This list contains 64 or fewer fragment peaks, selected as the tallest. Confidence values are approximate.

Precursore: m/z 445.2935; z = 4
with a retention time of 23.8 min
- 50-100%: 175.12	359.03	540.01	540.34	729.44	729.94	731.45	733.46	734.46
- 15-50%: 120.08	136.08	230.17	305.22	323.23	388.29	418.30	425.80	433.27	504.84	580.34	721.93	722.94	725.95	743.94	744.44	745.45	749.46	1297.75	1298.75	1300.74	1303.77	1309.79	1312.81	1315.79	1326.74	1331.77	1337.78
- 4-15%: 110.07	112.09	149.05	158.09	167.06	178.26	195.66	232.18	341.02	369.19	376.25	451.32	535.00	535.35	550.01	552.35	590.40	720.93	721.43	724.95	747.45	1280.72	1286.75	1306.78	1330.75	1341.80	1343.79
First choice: [+304.2071]-IK[+304.2071]TGYK[+304.2071]R [90%]
Mods: a TMTpro tag on the N-terminus, a TMTpro tag on K2 and a TMTpro tag on K6
Calculated mass: 1777.1396 Da
Mass error: +3.0 ppm
Share of listed intensity explained: 13%
Cleavages seen: 4 of 6
Observed mass: 1777.145 Da
Ion assignments: {"112.09": "imm R-NH3", "136.08": "imm Y", "158.09": "y1-NH3", "175.12": "y1", "305.22": "tag ion", "418.30": "b1", "425.80": "b2^2", "504.84": "b4^2", "590.40": "y2-NH3"}

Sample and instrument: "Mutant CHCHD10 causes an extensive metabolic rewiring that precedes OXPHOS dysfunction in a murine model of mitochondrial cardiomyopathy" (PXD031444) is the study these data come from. Origin (species): Mus musculus. Experimental condition: material: heart. Protease used: trypsin. The instrument in this experiment was Orbitrap Fusion Lumos; ions were fragmented by HCD.